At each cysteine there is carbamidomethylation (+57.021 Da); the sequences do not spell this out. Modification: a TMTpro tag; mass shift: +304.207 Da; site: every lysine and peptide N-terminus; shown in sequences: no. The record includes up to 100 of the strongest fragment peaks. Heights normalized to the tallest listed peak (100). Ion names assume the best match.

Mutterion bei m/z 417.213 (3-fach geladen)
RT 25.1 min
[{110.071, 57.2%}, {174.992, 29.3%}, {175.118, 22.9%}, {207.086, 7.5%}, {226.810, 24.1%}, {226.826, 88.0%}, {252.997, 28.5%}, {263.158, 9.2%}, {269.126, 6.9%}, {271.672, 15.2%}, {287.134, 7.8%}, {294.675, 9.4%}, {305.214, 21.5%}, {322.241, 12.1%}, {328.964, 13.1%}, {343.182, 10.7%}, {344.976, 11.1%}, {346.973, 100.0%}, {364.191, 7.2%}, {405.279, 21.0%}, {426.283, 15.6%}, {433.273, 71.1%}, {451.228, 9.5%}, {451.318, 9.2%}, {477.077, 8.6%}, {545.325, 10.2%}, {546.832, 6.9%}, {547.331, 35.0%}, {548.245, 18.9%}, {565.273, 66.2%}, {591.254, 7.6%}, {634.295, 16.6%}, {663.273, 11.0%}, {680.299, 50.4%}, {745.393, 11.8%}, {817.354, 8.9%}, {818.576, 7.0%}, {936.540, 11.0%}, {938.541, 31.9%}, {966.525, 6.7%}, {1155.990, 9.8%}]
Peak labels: imm. H at 110.07 | y_1 at 175.12 | y_2-NH3 at 287.13 | whole tag at 305.21 | b_3^2 at 343.18 | a_1 at 405.28 | b_1 at 433.27 | y_3 at 451.23 | y_4-NH3 at 548.25 | y_4 at 565.27 | y_5-NH3 at 663.27 | y_5 at 680.30 | y_6 at 817.35
Proposed peptide: QHN(+0.98)NFER (99%)
Modifications: deamidation on N3
Molecular formula: C47[13C]7H81N15[15N]2O17
Share of listed intensity explained: 41%
Bond coverage: 5 of 6
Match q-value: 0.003
Source protein: Chaperone protein DnaJ (dnaJ, Q6MNG0)
Position in protein: 260-266
Organism: Bdellovibrio bacteriovorus
Observed mass: 1248.617 Da
Stretches of unproven order: F5-E6

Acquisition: Protease: trypsin. What were the spectra measured on? Orbitrap Fusion Lumos.